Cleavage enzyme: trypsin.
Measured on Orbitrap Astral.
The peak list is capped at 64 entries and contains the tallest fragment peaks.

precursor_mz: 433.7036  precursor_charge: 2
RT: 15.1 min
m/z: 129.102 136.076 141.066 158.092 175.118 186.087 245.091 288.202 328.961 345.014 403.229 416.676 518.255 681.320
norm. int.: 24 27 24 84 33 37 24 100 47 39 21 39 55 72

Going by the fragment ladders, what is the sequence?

The precursor, m/z 433.7036 with charge state 2+, has neutral mass 865.393 Da.

y ladder (C-terminus first), start = water + proton (19.018):
y1 175.118: +156.100 = R
y2 288.202: +113.084 = L/I
y3 403.229: +115.027 = D
y4 518.255: +115.026 = D
y5 681.320: +163.065 = Y
Subtracting the last y ion from MH+: 185.08 = a gap that could be A + N, or G + Q

Result: [gap 185.08]YDDLR, incomplete where a mass is shown. Read L as L or I.

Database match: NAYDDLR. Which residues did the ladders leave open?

NA accounts for the 185.08 gap (calc. 185.080).
Whole peptide: calculated 865.393 Da, measured 865.393.

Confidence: confident, 99%
Assignments: imm. Y (136.076), a2 (158.092), y1 (175.118), b2 (186.087), y2 (288.202), y3 (403.229), y4 (518.255), y5 (681.320)